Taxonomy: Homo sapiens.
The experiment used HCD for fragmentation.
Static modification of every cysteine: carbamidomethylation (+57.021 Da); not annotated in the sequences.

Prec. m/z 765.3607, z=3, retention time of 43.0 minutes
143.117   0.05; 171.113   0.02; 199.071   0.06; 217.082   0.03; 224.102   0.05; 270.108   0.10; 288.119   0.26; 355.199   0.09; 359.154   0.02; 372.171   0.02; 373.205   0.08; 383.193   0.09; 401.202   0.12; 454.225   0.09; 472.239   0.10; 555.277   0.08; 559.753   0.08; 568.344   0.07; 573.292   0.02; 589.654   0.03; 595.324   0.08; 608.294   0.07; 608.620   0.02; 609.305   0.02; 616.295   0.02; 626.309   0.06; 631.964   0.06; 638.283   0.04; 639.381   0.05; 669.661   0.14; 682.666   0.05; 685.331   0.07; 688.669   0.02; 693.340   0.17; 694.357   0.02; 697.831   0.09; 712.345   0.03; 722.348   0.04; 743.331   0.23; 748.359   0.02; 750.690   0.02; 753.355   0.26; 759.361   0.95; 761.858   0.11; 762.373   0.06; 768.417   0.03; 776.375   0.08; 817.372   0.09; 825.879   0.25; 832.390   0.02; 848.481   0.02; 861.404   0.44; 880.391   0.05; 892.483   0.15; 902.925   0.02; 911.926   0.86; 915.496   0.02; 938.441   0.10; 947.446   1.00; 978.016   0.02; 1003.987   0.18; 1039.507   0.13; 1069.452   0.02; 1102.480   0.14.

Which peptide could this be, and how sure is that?
ESALATAQQYLHTHPSGRDPD 99%

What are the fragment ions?
ion	m/z
y17²⁺	947.446
precursor-H2O³⁺	759.361
y16²⁺	911.926
y15²⁺	861.404
b3	288.119
y14²⁺	825.879
y7	743.331
y18²⁺	1003.987
y19³⁺	693.340
y18³⁺	669.661
y19²⁺	1039.507
b4	401.202
y13²⁺	761.858
b5	472.239
b3-H2O	270.108
y17-H2O²⁺	938.441
b4-H2O	383.193
b5-H2O	454.225
y12²⁺	697.831
y14-NH3²⁺	817.372
b6-H2O	555.277
b14²⁺	776.375
y10²⁺	559.753
b7-H2O	626.309
b2-H2O	199.071
y8	880.391
y20³⁺	722.348
b2	217.082
b6	573.292
y11²⁺	616.295
y16-H2O²⁺	902.925
y7²⁺	372.171